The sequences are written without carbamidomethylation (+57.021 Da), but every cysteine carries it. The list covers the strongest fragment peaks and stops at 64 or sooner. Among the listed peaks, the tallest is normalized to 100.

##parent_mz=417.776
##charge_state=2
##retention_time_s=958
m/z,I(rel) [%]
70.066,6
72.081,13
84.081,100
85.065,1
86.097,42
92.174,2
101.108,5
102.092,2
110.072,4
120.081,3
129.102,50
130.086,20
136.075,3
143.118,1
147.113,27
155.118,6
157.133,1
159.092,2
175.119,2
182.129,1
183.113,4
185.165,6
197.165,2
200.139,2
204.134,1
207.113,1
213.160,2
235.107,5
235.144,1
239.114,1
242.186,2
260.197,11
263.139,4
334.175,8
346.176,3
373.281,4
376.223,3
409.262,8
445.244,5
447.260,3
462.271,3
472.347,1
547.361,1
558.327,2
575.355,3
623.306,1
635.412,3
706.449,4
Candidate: KAYVILK
Assignment confidence: 0.99
Modifications: none; Chemical formula: C41H71N9O9; Intensity explained: 91%; Bonds covered: 6 of 6; From protein: Large ribosomal subunit protein uL23 (rplW, B6EPS7); Protein positions: 82-88; Taxon: Aliivibrio salmonicida; Measured neutral mass: 833.537 Da; Order not shown by the fragments: none
Assigned peaks: imm V = 72.081 | imm K-NH3 = 84.081 | imm L/I = 86.097 | a1+ = 101.108 | y1-H2O+ = 129.102 | y1-NH3+ = 130.086 | imm Y = 136.075 | y1+ = 147.113 | b2-H2O+ = 182.129 | b2-NH3+ = 183.113 | internal VI-CO = 185.165 | b2+ = 200.139 | internal AY-CO = 207.113 | internal VI = 213.160 | internal AY = 235.107 | internal YV-CO = 235.144 | y2-H2O+ = 242.186 | y2+ = 260.197 | internal YV = 263.139 | internal AYV = 334.175 | b3-NH3+ = 346.176 | y3+ = 373.281 | internal YVI = 376.223 | prec-NH3++ = 409.262 | b4-NH3+ = 445.244 | internal AYVI = 447.260 | b4+ = 462.271 | y4+ = 472.347 | a5+ = 547.361 | b5-NH3+ = 558.327 | b5+ = 575.355 | y5+ = 635.412 | y6+ = 706.449

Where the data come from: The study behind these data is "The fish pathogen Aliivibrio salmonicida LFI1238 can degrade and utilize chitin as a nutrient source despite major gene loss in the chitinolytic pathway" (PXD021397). The sample is from Aliivibrio salmonicida LFI1238. Recorded for this sample: strain: LFI1238; medium: minimal medium with 1% beta-chitin as sole carbon source; time: mid-exponential phase. Proteolysis was carried out with trypsin. Instrument: Q Exactive; fragmentation: HCD.